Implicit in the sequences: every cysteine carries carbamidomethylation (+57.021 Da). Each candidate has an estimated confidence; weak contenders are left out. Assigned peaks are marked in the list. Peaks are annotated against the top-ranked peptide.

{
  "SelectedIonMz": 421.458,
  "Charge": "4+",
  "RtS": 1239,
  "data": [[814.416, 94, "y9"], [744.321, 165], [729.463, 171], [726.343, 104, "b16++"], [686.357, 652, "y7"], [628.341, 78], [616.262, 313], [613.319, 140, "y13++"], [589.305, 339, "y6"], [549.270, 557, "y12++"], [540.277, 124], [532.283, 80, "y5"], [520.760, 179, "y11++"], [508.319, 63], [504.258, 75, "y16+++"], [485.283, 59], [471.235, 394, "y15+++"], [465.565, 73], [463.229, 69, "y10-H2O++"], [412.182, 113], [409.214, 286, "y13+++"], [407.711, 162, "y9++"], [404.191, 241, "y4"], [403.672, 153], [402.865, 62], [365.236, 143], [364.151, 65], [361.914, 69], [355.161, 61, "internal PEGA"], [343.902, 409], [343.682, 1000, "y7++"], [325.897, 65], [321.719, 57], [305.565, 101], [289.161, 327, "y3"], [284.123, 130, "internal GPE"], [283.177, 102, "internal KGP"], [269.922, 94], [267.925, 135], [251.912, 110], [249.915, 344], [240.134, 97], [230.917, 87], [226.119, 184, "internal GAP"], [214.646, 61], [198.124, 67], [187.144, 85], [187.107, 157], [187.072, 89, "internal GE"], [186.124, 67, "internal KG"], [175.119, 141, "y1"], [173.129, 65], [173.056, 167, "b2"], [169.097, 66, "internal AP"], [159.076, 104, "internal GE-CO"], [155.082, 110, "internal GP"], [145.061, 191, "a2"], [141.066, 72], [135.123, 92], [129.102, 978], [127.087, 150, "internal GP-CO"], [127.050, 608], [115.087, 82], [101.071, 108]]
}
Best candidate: GDVGEKGPEGAPGKDGGR
Match confidence: 0.99
Molecular formula: C68H111N23O27
Explained intensity: 53%
Bonds covered: 13 of 17
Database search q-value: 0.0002
Protein match: Collagen alpha-1(II) chain (Col2a1, P28481)
Residues: 768-785
Organism: Mus musculus
Observed mass: 1681.803 Da
Order not shown by the fragments: G1-D2, G4-E5, P8-E9, G10-A11

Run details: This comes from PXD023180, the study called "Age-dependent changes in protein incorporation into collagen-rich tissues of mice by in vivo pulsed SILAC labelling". The sample was taken from Mus musculus. The sample: treatment: pulsed SILAC heavy lysine diet. Proteolytic enzyme: trypsin. Fragmentation technique: HCD.